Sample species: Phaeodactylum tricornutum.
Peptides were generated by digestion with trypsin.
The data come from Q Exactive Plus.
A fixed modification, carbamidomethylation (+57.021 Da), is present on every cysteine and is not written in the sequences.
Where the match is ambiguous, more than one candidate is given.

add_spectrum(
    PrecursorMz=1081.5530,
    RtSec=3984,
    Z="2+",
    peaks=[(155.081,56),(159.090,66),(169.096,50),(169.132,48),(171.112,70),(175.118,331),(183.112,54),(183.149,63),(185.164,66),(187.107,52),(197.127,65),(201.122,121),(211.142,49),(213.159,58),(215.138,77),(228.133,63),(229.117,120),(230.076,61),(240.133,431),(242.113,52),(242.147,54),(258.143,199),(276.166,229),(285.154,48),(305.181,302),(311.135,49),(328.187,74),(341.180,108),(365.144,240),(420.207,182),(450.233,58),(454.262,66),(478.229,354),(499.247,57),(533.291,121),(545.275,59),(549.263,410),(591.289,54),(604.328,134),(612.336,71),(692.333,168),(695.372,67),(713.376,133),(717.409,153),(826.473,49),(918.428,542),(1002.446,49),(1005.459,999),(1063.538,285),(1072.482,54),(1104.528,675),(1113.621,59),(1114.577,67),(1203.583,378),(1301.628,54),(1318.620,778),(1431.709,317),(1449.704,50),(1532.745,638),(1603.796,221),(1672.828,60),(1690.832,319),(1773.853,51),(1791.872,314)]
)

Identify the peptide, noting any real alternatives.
{"GTVITSATLDVVSPETWETR": 0.99}

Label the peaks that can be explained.
159.090 = Imm-W, 169.096 = int VS-H2O, 175.118 = y1, 183.112 = int TV-H2O, 185.164 = int VI-CO, 187.107 = int VS, 197.127 = int IT-H2O, 201.122 = int TV, 213.159 = int VI, 215.138 = int IT, 229.117 = int LD, 240.133 = b3-H2O, 258.143 = b3, 276.166 = y2, 328.187 = int LDV, 454.262 = b5-H2O, 591.289 = y4, 612.336 = b7-H2O, 692.333 = y5, 713.376 = b8-H2O, 826.473 = b9-H2O, 918.428 = y7, 1005.459 = y8, 1104.528 = y9, 1203.583 = y10, 1318.620 = y11, 1431.709 = y12, 1532.745 = y13, 1603.796 = y14, 1672.828 = y15-H2O, 1690.832 = y15, 1773.853 = y16-H2O, 1791.872 = y16

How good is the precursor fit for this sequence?
The m/z calculates to 1081.5524, so the error is +0.5 ppm.

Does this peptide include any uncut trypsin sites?
Count: 0.

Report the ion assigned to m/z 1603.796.
m/z 1603.796 = y14; the last 14 residues (ATLDVVSPETWETR), charge 1+.

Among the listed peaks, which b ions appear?
b3.